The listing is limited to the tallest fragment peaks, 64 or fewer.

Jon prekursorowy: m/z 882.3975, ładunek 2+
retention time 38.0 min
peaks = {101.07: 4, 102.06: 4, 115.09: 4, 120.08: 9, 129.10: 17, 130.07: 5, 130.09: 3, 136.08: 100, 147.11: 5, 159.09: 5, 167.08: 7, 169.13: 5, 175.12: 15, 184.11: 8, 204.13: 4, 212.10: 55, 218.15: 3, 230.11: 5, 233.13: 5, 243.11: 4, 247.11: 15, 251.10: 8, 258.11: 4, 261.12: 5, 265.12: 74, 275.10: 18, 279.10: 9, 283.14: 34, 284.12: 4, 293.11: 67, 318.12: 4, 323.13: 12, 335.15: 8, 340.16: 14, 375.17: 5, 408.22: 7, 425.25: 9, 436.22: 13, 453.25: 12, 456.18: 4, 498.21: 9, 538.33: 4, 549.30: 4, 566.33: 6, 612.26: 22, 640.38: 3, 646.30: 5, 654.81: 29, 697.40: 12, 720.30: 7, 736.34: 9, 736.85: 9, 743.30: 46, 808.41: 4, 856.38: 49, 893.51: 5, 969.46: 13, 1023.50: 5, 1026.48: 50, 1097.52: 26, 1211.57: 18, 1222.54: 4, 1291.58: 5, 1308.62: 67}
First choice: EYYPNAGLIMNYC(+57.02)R, probability 99%
Modified residues: carbamidomethylation on C13 | Formula: C78H114N20O23S2 | Mass error: -0.2 ppm | Intensity explained: 80% | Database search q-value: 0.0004 | Protein's organism: Homo sapiens | Peptide ends: one end was not made by the enzyme
Fragment ions: 175.12: y1; 335.15: y2; 498.21: y3; 612.26: y4; 743.30: y5; 856.38: y6; 969.46: y7; 1026.48: y8; 1097.52: y9; 1211.57: y10; 1308.62: y11; 654.81: y11^2; 736.34: y12^2; 293.11: b2; 456.18: b3; 318.12: y2-NH3; 1291.58: y11-NH3; 646.30: y11-NH3^2; 275.10: b2-H2O; 720.30: b6-H2O; 102.06: a1; 265.12: a2; 184.11: internal PN-CO; 212.10: internal PN; 233.13: internal YP-CO; 243.11: internal NAG; 261.12: internal YP; 283.14: internal PNA; 340.16: internal PNAG; 375.17: internal YPN; 453.25: internal PNAGL; 566.33: internal PNAGLI; 136.08: imm. Y; 736.85: y12^2 13C

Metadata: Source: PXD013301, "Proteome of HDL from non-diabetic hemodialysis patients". Species sampled: Homo sapiens. Sample conditions: material: HDL from plasma; clinical group: hemodialysis, non-diabetic. The protein sample was treated with trypsin for digestion. The instrument was Q Exactive.